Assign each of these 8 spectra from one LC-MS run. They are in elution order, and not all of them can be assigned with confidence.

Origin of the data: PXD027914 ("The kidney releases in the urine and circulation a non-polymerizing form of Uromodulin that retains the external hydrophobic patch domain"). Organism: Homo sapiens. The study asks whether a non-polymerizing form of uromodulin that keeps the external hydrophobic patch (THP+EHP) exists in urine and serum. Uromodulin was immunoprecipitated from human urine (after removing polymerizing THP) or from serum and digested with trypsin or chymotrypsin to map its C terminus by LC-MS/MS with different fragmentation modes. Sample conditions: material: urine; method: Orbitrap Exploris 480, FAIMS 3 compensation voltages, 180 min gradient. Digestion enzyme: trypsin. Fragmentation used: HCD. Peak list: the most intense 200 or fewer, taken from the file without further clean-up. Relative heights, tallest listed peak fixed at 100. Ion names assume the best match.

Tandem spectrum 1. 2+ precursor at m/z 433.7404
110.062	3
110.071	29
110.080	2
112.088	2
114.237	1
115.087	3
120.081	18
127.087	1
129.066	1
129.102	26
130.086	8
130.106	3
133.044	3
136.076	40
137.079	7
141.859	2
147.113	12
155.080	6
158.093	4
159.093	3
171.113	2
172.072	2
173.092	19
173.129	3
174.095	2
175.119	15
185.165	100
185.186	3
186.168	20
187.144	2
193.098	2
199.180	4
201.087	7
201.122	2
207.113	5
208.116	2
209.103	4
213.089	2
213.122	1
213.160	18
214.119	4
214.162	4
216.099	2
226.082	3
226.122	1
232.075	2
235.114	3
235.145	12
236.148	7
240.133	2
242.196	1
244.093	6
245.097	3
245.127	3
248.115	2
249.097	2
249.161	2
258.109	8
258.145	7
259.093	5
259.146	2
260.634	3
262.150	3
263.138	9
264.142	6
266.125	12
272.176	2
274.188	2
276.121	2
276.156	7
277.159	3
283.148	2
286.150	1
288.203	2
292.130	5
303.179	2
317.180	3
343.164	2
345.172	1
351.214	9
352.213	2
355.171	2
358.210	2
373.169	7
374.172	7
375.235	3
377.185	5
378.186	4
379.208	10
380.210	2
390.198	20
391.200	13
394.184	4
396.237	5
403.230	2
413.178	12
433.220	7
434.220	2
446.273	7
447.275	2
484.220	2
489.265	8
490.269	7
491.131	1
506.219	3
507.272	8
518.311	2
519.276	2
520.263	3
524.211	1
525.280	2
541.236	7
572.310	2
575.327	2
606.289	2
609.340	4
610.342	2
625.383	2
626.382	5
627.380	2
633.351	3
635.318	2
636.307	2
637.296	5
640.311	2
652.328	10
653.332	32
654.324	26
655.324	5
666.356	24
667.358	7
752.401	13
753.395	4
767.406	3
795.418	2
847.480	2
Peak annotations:
  276.12 y2 +QE
  413.18 y3 +H
  484.22 y4 +A
  541.24 y5 +G
  654.32 y6 +L
  767.41 y7 +I
  213.16 b2 +VI
  258.11 y2-H2O
  259.09 y2-NH3
  524.21 y5-NH3
  636.31 y6-H2O
  637.30 y6-NH3
  351.21 b7-H2O(2+)
  185.17 a2
  266.13 GAH internal
  379.21 LGAH internal
  394.18 GAHQ internal
  110.07 immonium H
  186.17 a2 isotope
  214.16 b2 isotope
  380.21 LGAH internal isotope
  655.32 y6 isotope
Proposed sequence: VILGAHQE [firm, 99%]
Precursor error: +0.6 ppm; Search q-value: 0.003; Peptide ends: one end was not made by the enzyme

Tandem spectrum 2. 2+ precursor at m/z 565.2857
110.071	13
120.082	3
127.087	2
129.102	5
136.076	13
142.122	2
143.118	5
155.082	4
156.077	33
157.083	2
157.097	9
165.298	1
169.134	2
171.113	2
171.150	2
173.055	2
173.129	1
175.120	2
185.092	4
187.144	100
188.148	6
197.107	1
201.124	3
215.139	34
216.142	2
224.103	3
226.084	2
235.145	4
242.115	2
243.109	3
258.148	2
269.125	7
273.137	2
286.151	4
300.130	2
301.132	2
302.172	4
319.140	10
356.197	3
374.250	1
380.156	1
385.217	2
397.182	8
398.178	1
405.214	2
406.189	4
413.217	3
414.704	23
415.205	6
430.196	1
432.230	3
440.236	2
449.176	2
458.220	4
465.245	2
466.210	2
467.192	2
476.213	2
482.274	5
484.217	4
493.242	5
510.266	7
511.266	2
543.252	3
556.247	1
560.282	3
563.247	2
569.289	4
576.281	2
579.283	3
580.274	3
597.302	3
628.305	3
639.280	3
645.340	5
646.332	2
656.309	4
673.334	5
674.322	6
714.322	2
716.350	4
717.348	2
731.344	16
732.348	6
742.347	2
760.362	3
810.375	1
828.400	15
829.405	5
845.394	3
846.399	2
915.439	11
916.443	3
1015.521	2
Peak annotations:
  156.08 y1 +H
  319.14 y2 +Y
  560.28 y4 +QL
  674.32 y5 +N
  731.34 y6 +G
  828.40 y7 +P
  414.70 y7(2+)
  915.44 y8 +S
  458.22 y8(2+)
  215.14 b2 +TL
  302.17 b3 +S
  543.25 y4-NH3
  714.32 y6-NH3
  406.19 y7-NH3(2+)
  187.14 a2
  127.09 PG-CO internal
  155.08 PG internal
  157.10 SP-CO internal
  173.13 LS-CO internal
  185.09 SP internal
  201.12 LS internal
  224.10 SPG-H2O internal
  242.12 SPG internal
  243.11 NQ internal
  269.13 PGN internal
  300.13 GNQ internal
  397.18 PGNQ internal
  405.21 QLY internal
  413.22 GNQL internal
  510.27 PGNQL internal
  673.33 PGNQLY internal
  110.07 immonium H
  136.08 immonium Y
  188.15 a2 isotope
  216.14 b2 isotope
  415.21 y7(2+) isotope
  511.27 PGNQL internal isotope
  732.35 y6 isotope
  829.41 y7 isotope
  916.44 y8 isotope
Proposed sequence: TLSPGNQLYH [firm, 99%]
Precursor error: +0.4 ppm; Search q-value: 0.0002; Protein: Peptidoglycan recognition protein 1 (PGLYRP1, O75594); Peptide ends: one end was not made by the enzyme

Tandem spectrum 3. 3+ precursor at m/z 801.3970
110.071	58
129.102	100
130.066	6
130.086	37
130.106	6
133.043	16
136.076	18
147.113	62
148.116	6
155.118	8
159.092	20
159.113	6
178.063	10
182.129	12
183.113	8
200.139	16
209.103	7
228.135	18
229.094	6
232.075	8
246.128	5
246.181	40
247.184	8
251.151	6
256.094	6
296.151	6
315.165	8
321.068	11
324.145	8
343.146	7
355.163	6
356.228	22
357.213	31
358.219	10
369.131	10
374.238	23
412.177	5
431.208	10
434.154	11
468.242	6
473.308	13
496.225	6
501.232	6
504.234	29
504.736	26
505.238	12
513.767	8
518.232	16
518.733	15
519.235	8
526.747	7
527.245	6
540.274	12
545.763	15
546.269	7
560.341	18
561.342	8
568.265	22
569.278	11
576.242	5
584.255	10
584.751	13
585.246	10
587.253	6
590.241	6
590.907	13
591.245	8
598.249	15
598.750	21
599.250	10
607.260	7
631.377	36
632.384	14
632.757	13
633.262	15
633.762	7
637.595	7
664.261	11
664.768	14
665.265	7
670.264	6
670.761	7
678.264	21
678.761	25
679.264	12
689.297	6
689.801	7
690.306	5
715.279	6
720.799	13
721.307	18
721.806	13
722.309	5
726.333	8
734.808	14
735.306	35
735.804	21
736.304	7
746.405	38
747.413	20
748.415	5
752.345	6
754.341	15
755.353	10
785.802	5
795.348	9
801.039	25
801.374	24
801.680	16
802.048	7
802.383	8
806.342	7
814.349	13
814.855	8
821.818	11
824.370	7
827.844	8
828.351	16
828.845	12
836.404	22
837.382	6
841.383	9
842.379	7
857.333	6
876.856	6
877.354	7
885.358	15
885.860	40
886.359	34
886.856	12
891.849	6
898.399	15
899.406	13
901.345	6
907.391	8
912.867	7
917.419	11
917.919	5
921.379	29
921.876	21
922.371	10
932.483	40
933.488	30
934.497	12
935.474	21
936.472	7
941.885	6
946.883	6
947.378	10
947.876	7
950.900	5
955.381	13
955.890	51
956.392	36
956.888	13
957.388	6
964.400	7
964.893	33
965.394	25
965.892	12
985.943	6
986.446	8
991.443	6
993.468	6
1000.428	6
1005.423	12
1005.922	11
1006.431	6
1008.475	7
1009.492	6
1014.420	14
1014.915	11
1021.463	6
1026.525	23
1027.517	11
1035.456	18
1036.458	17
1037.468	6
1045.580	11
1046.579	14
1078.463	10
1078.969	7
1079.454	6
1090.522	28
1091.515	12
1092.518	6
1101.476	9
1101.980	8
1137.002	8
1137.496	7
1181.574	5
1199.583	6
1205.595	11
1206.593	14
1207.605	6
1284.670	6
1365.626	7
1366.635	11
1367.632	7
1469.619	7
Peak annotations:
  147.11 y1 +K
  993.47 y8
  1090.52 y9 +P
  545.76 y9(2+)
  229.09 b2 +(+43.01)-GQ
  836.40 b7
  935.47 b8 +V
  468.24 b8(2+)
  1199.58 b10 +YT
  129.10 y1-H2O
  130.09 y1-NH3
  1026.53 y9-CH4SO
  513.77 y9-CH4SO(2+)
  1181.57 b10-H2O
  136.08 immonium Y
  130.11 y1-H2O isotope
  148.12 y1 isotope
  546.27 y9(2+) isotope
  936.47 b8 isotope
Proposed sequence: (+43.01)-GQPREPQVYTLPPSREEM(+15.99)TK [speculative, 30%] or other [fair, 70%]

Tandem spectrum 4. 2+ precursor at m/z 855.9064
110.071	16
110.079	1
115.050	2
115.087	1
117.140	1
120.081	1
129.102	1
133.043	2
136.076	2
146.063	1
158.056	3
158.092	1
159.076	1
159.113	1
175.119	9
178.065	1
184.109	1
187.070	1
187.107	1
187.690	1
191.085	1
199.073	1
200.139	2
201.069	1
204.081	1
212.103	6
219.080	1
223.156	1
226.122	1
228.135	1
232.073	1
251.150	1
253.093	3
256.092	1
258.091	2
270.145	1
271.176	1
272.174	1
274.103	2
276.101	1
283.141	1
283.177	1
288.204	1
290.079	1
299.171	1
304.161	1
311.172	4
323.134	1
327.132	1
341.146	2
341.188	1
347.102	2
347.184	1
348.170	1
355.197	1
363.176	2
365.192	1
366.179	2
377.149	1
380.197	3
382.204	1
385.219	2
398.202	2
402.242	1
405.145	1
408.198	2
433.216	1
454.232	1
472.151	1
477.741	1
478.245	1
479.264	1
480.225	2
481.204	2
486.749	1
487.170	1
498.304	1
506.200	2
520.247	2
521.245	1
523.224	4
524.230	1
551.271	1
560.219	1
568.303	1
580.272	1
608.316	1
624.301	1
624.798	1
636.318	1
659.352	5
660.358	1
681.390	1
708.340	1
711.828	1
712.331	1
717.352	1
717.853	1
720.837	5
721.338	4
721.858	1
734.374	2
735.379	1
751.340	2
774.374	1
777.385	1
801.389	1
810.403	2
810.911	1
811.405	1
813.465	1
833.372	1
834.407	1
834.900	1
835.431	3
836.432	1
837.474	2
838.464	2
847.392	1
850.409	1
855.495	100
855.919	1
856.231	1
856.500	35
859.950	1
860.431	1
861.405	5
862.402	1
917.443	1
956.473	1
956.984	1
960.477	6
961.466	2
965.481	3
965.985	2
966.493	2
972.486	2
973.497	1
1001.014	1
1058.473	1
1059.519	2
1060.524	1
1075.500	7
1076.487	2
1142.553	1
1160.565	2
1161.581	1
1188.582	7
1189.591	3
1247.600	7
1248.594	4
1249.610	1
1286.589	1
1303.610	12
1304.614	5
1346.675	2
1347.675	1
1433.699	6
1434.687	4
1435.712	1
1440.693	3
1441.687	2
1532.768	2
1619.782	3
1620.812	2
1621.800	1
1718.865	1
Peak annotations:
  175.12 y1 +R
  304.16 y2 +E
  659.35 y5 +NQL
  774.37 y6 +D
  861.41 y7 +S
  960.48 y8 +V
  1075.50 y9 +D
  1188.58 y10 +L
  1303.61 y11 +D
  720.84 y12(2+) +H
  777.39 y13(2+) +L
  158.06 b1 +(+43.01)-N
  408.20 b3 +LH
  523.22 b4 +D
  636.32 b5 +L
  751.34 b6 +D
  850.41 b7 +V
  158.09 y1-NH3
  1058.47 y9-NH3
  1286.59 y11-NH3
  711.83 y12-H2O(2+)
  712.33 y12-NH3(2+)
  506.20 b4-NH3
  833.37 b7-NH3
  608.32 a5
  847.39 precursor-NH3(2+)
  159.11 VS-CO internal
  187.11 VS internal
  223.16 LH-CO internal
  251.15 LH internal
  253.09 HD internal
  366.18 LHD internal
  479.26 LHDL internal
  481.20 HDLD internal
  110.07 immonium H
  524.23 b4 isotope
  660.36 y5 isotope
  721.34 y12(2+) isotope
  862.40 y7 isotope
  1189.59 y10 isotope
  1304.61 y11 isotope
Proposed sequence: (+43.01)-NLHDLDVSDNQLER [good, 90%]
Precursor error: +0.8 ppm; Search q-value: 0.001; Protein: Vasorin (VASN, Q6EMK4)

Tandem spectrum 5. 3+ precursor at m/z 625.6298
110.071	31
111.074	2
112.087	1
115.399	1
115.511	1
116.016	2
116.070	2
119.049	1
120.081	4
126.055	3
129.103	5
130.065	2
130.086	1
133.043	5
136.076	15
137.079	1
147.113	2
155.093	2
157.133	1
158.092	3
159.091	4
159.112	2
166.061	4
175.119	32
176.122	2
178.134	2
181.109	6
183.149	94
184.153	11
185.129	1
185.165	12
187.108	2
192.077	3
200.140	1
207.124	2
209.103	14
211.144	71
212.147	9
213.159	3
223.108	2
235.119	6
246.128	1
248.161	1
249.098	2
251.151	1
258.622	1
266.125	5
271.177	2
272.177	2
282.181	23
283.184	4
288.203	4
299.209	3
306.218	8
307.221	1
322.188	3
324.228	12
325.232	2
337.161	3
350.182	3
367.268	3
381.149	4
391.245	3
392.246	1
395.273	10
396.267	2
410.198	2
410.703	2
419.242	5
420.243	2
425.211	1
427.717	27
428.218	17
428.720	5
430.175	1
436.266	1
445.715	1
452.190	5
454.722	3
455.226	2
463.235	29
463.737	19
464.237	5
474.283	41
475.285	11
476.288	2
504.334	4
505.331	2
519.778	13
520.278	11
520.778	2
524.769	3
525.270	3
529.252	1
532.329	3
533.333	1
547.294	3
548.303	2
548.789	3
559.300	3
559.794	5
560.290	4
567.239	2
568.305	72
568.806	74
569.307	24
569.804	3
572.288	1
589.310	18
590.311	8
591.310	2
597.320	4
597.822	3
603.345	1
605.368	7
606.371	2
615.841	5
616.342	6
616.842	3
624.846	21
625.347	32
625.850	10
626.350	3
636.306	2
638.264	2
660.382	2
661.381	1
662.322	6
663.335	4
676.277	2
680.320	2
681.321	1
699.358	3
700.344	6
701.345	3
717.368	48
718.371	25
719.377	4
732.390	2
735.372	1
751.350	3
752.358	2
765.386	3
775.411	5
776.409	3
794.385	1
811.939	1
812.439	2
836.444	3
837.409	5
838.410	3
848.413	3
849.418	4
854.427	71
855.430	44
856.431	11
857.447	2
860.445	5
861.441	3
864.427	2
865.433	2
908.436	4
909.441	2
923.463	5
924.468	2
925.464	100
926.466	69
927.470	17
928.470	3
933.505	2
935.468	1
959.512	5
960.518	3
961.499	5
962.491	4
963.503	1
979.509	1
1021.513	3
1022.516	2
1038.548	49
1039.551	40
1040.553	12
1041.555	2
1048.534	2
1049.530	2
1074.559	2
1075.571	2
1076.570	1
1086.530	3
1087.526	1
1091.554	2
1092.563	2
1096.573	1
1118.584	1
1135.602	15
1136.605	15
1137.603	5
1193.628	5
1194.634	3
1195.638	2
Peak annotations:
  147.11 y1 +K
  248.16 y2 +T
  605.37 y5 +PIF
  765.39 y6 +C(+57.02)
  836.44 y7 +A
  923.46 y8 +S
  1086.53 y9 +Y
  680.32 y11(2+) +C(+57.02)L
  187.11 b2 +VS
  676.28 b7
  129.10 y1-H2O
  130.09 y1-NH3
  116.07 y2-NH3(2+)
  159.11 a2
  120.08 immonium F
  133.04 immonium C(cam)
  136.08 immonium Y
  137.08 immonium Y isotope
  606.37 y5 isotope
  924.47 y8 isotope
  1087.53 y9 isotope
Proposed sequence: VSSGGQC(+57.02)LYSAC(+57.02)PIFTK [fair, 70%] or other [speculative, 30%]

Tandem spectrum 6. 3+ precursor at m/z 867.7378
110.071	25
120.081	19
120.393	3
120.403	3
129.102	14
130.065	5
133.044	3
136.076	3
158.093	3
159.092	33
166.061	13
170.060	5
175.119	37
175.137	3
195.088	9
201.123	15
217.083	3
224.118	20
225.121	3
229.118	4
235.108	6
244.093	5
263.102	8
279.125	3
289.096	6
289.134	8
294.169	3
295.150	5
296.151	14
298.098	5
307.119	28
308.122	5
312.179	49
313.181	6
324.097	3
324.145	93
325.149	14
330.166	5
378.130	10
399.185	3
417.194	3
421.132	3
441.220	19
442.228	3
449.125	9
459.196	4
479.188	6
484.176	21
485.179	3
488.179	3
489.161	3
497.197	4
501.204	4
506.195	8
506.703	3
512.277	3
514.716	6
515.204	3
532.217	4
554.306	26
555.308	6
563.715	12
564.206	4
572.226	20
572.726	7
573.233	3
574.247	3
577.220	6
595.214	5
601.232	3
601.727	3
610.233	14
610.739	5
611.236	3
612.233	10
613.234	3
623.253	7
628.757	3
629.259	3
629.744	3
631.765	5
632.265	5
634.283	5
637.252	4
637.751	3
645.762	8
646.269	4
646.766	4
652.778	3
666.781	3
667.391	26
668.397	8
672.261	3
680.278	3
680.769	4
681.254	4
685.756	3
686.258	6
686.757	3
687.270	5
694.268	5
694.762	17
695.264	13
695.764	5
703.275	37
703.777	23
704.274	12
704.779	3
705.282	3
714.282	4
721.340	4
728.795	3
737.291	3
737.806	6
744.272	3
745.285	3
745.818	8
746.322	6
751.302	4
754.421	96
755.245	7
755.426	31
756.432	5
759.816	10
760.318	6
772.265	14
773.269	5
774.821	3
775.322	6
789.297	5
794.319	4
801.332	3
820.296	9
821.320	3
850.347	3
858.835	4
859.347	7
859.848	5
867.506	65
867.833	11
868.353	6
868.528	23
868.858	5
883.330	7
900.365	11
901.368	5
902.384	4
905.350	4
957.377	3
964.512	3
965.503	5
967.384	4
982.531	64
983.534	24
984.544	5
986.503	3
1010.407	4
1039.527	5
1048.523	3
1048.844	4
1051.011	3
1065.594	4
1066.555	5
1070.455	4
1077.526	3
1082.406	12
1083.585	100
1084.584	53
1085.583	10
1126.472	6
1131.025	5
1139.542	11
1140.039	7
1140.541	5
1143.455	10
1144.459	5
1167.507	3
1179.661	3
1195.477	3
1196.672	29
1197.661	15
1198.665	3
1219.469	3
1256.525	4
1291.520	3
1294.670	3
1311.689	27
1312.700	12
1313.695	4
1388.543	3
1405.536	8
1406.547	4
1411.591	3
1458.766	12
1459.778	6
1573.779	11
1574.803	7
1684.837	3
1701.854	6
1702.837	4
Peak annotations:
  175.12 y1 +R
  312.18 y2 +H
  441.22 y3 +E
  554.31 y4 +L
  667.39 y5 +L
  754.42 y6 +S
  982.53 y8 +DI
  1083.59 y9 +T
  1196.67 y10 +I
  1311.69 y11 +N(+0.98)
  1458.77 y12 +F
  1573.78 y13 +D
  1701.85 y14 +Q
  1139.54 y18(2+)
  324.15 b2 +WH
  484.18 b3 +C(+57.02)
  612.23 b4 +Q
  772.27 b5 +C(+57.02)
  900.37 b6 +K
  514.72 b7(2+) +Q
  1143.46 b8 +D
  572.23 b8(2+)
  645.76 b9(2+) +F
  1405.54 b10 +N(+0.98)
  703.28 b10(2+)
  759.82 b11(2+) +I
  158.09 y1-NH3
  294.17 y2-H2O
  295.15 y2-NH3
  964.51 y8-H2O
  965.50 y8-NH3
  1066.56 y9-NH3
  1294.67 y11-NH3
  1684.84 y14-NH3
  1051.01 y17-NH3(2+)
  1131.03 y18-NH3(2+)
  595.21 b4-NH3
  755.25 b5-NH3
  883.33 b6-NH3
  1010.41 b7-H2O
  506.20 b7-NH3(2+)
  563.72 b8-NH3(2+)
  637.25 b9-NH3(2+)
  694.27 b10-H2O(2+)
  694.76 b10-NH3(2+)
  751.30 b11-NH3(2+)
  801.33 b12-H2O(2+)
  859.35 b13-NH3(2+)
  296.15 a2
  744.27 a5
  201.12 IS internal
  217.08 TD internal
  229.12 N(+0.98)I internal
  235.11 DF-CO internal
  244.09 QD internal
  263.10 DF internal
  289.10 C(+57.02)Q internal
  289.13 C(+57.02)K internal
  298.10 HC(+57.02) internal
  330.17 N(+0.98)IT internal
  378.13 DFN(+0.98) internal
  417.19 QC(+57.02)K internal
  449.13 C(+57.02)QC(+57.02) internal
  532.22 C(+57.02)KQD internal
  577.22 C(+57.02)QC(+57.02)K internal
  110.07 immonium H
  120.08 immonium F
  133.04 immonium C(cam)
  159.09 immonium W
  313.18 y2 isotope
  325.15 b2 isotope
  442.23 y3 isotope
  485.18 b3 isotope
  555.31 y4 isotope
  572.73 b8(2+) isotope
  573.23 b8(2+) 2nd isotope
  613.23 b4 isotope
  637.75 b9-NH3(2+) isotope
  646.27 b9(2+) isotope
  646.77 b9(2+) 2nd isotope
  668.40 y5 isotope
  695.26 b10-NH3(2+) isotope
  695.76 b10-NH3(2+) 2nd isotope
  703.78 b10(2+) isotope
  704.27 b10(2+) 2nd isotope
  704.78 b10(2+) 3rd isotope
  755.43 y6 isotope
  756.43 y6 2nd isotope
  760.32 b11(2+) isotope
  773.27 b5 isotope
  859.85 b13-NH3(2+) isotope
  901.37 b6 isotope
  983.53 y8 isotope
  984.54 y8 2nd isotope
  1084.58 y9 isotope
  1085.58 y9 2nd isotope
  1140.04 y18(2+) isotope
  1140.54 y18(2+) 2nd isotope
  1144.46 b8 isotope
  1312.70 y11 isotope
  1313.70 y11 2nd isotope
  1406.55 b10 isotope
  1459.78 y12 isotope
Proposed sequence: WHC(+57.02)QC(+57.02)KQDFN(+0.98)ITDISLLEHR [firm, 99%]
Precursor error: +0.6 ppm; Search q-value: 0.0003; Protein: Uromodulin (UMOD, P07911)

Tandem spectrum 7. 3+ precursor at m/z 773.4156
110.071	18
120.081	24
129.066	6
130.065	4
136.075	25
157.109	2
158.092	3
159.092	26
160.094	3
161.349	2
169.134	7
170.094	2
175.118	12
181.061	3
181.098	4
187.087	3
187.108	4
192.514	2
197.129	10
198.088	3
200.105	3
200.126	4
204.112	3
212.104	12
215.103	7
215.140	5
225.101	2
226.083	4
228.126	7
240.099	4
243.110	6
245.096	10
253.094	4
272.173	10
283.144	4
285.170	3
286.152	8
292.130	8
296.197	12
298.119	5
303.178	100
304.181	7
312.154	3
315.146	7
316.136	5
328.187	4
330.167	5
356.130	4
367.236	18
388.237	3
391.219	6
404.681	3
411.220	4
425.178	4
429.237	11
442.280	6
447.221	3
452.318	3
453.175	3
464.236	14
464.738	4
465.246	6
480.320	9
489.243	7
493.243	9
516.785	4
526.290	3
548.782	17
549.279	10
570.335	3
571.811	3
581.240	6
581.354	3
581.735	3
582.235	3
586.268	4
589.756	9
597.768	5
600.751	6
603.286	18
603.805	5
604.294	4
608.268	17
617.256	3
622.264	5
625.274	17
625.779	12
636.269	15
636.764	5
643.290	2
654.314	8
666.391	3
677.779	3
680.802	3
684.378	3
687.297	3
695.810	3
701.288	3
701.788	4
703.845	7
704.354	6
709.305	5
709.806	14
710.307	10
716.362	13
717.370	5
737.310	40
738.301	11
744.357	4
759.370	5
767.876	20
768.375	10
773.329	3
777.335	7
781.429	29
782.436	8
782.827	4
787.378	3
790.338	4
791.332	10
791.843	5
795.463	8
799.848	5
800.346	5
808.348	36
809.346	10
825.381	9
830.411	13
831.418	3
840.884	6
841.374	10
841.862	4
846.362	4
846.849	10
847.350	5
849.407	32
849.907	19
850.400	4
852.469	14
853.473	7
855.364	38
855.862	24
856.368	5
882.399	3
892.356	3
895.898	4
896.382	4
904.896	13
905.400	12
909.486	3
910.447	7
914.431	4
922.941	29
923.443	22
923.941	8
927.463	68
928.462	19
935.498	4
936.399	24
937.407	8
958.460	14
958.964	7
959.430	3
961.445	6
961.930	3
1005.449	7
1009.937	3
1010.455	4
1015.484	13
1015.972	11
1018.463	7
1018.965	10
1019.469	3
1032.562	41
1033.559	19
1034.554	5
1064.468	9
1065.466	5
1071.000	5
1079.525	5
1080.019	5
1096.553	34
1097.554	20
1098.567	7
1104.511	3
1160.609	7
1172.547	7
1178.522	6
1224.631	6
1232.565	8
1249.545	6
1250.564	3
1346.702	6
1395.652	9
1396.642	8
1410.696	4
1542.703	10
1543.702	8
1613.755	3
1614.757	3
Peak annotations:
  175.12 y1 +R
  272.17 y2 +P
  442.28 y4 +GL
  570.34 y5 +Q
  684.38 y6 +N
  781.43 y7 +P
  391.22 y7(2+)
  852.47 y8 +A
  1096.55 y10 +PM(+15.99)
  548.78 y10(2+)
  1224.63 y11 +Q
  1410.70 y12 +W
  215.10 b2 +VN(+0.98)
  328.19 b3 +I
  429.24 b4 +T
  526.29 b5 +P
  795.46 b8 +VVA
  157.11 y1-H2O
  158.09 y1-NH3
  1032.56 y10-CH4SO
  1079.53 y10-NH3
  516.79 y10-CH4SO(2+)
  1346.70 y12-CH4SO
  411.22 b4-H2O
  187.11 a2
  159.09 immonium W
  160.09 immonium W isotope
  549.28 y10(2+) isotope
  782.44 y7 isotope
  853.47 y8 isotope
  1033.56 y10-CH4SO isotope
  1034.55 y10-CH4SO 2nd isotope
  1097.55 y10 isotope
  1098.57 y10 2nd isotope
Proposed sequence: VN(+0.98)ITPVVALWQPM(+15.99)APNQGLPR [good, 85%] or other [speculative, 15%]
Precursor error: -0.1 ppm; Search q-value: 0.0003; Protein: Klotho (KL, Q9UEF7)

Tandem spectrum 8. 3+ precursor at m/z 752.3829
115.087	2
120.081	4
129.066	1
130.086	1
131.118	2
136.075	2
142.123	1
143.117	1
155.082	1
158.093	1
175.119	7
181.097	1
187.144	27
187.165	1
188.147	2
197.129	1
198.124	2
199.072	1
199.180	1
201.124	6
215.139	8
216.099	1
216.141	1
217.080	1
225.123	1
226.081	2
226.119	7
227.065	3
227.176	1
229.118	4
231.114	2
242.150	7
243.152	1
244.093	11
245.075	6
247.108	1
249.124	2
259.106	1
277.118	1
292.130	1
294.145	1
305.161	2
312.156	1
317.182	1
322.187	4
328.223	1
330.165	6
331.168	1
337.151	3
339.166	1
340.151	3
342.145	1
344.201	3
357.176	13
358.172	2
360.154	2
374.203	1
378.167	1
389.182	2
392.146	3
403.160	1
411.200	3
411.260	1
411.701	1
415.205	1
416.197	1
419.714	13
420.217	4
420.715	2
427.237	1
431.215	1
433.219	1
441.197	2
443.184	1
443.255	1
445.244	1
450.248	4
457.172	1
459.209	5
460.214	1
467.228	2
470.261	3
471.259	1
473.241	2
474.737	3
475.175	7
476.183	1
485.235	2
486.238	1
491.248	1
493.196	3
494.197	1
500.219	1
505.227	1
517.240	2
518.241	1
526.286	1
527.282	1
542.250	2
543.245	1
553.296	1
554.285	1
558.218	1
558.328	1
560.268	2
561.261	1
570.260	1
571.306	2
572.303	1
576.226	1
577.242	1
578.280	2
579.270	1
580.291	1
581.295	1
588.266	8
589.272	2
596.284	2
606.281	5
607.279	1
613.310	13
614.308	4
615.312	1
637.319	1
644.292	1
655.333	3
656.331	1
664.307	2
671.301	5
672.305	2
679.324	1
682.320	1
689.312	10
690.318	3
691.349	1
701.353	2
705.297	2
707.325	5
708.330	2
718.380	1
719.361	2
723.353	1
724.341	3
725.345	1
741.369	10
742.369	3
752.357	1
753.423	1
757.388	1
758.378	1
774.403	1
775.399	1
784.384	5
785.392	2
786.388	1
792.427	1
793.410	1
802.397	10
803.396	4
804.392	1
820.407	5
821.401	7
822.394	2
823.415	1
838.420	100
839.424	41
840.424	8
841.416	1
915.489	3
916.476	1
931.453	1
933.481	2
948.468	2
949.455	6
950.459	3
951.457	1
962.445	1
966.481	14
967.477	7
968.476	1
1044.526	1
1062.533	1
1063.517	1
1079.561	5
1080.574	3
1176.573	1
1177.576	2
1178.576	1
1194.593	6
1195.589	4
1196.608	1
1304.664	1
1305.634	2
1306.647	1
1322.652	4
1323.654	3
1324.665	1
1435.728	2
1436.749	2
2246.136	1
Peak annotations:
  175.12 y1 +R
  322.19 y2 +F
  450.25 y3 +Q
  613.31 y4 +Y
  741.37 y5 +Q
  838.42 y6 +P
  419.71 y6(2+)
  966.48 y7 +Q
  1079.56 y8 +L
  1194.59 y9 +N(+0.98)
  1322.65 y10 +Q
  1435.73 y11 +I
  215.14 b2 +TL
  330.17 b3 +D
  459.21 b4 +E
  606.28 b5 +F
  707.33 b6 +T
  820.41 b7 +I
  1176.57 b10 +IQN(+0.98)
  158.09 y1-NH3
  305.16 y2-NH3
  433.22 y3-NH3
  596.28 y4-NH3
  724.34 y5-NH3
  821.40 y6-NH3
  411.20 y6-NH3(2+)
  949.46 y7-NH3
  1062.53 y8-NH3
  1177.58 y9-NH3
  1305.63 y10-NH3
  197.13 b2-H2O
  312.16 b3-H2O
  441.20 b4-H2O
  588.27 b5-H2O
  689.31 b6-H2O
  802.40 b7-H2O
  915.49 b8-H2O
  1044.53 b9-NH3
  187.14 a2
  431.22 a4
  578.28 a5
  198.12 QP-CO internal
  199.18 II-CO internal
  201.12 LD-CO internal
  216.10 QN(+0.98)-CO internal
  217.08 DE-CO internal
  226.12 QP internal
  227.07 DE-H2O internal
  227.18 II internal
  229.12 LD internal
  231.11 FT-H2O internal
  242.15 IQ internal
  244.09 QN(+0.98) internal
  245.08 DE internal
  249.12 FT internal
  259.11 EF-H2O internal
  277.12 EF internal
  292.13 QY internal
  328.22 TII internal
  357.18 IQN(+0.98) internal
  360.15 EFT-H2O internal
  378.17 EFT internal
  389.18 PQY internal
  392.15 DEF internal
  470.26 IIQN(+0.98) internal
  485.24 QN(+0.98)LQ internal
  491.25 EFTI internal
  493.20 DEFT internal
  505.23 LDEF internal
  517.24 QPQY internal
  664.31 PQYQF internal
  120.08 immonium F
  136.08 immonium Y
  188.15 a2 isotope
  216.14 b2 isotope
  243.15 IQ internal isotope
  331.17 b3 isotope
  411.70 y6-NH3(2+) isotope
  420.22 y6(2+) isotope
  420.72 y6(2+) 2nd isotope
  460.21 b4 isotope
  486.24 QN(+0.98)LQ internal isotope
  494.20 DEFT internal isotope
  518.24 QPQY internal isotope
  589.27 b5-H2O isotope
  607.28 b5 isotope
  614.31 y4 isotope
  615.31 y4 2nd isotope
  690.32 b6-H2O isotope
  708.33 b6 isotope
  725.35 y5-NH3 isotope
  742.37 y5 isotope
  803.40 b7-H2O isotope
  839.42 y6 isotope
  840.42 y6 2nd isotope
  950.46 y7-NH3 isotope
  951.46 y7-NH3 2nd isotope
  967.48 y7 isotope
  968.48 y7 2nd isotope
  1178.58 y9-NH3 isotope
  1195.59 y9 isotope
  1306.65 y10-NH3 isotope
  1323.65 y10 isotope
  1324.67 y10 2nd isotope
Proposed sequence: TLDEFTIIQN(+0.98)LQPQYQFR [firm, 98%]
Precursor error: -0.1 ppm; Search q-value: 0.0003; Protein: Complement C1r subcomponent (C1R, P00736)